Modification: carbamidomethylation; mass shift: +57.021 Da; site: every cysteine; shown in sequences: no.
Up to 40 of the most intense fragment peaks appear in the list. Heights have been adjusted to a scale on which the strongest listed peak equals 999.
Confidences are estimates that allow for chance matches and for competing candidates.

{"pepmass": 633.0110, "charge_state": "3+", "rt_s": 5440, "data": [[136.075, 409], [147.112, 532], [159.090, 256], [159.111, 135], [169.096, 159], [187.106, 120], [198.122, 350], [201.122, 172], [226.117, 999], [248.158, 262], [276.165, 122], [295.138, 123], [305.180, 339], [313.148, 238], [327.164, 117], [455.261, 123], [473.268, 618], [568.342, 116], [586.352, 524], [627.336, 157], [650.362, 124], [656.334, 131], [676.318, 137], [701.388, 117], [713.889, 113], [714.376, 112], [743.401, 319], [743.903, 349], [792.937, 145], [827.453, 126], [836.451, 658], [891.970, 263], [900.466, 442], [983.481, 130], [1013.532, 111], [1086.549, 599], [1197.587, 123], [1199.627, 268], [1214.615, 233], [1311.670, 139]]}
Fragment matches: 147.112 (y1), 248.158 (y2), 305.180 (y3), 473.268 (y5), 586.352 (y6), 650.362 (y12^2), 743.401 (y13^2), 792.937 (y14^2), 836.451 (y15^2), 226.117 (b2), 313.148 (b3), 1311.670 (b11), 656.334 (b11^2), 455.261 (y5-H2O), 568.342 (y6-H2O), 827.453 (y15-H2O^2), 891.970 (y16-NH3^2), 295.138 (b3-H2O), 198.122 (a2), 627.336 (precursor-NH3^3), 159.111 (internal SV-CO), 169.096 (internal PA), 187.106 (internal SV), 201.122 (internal TV), 327.164 (internal PAGT), 159.090 (W immonium), 743.903 (y13^2+i)
Peptide candidates:
1. PQSVWIERTVDLPAGTK - 99%
Modified residues: none; Elemental formula: C85H137N23O26; Mass error: +0.3 ppm; Bonds covered: 9 of 16

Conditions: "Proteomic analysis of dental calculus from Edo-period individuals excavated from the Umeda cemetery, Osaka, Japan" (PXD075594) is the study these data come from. The peptides come from proteins digested with trypsin. MS2 spectra: HCD, acquired on Q Exactive Plus.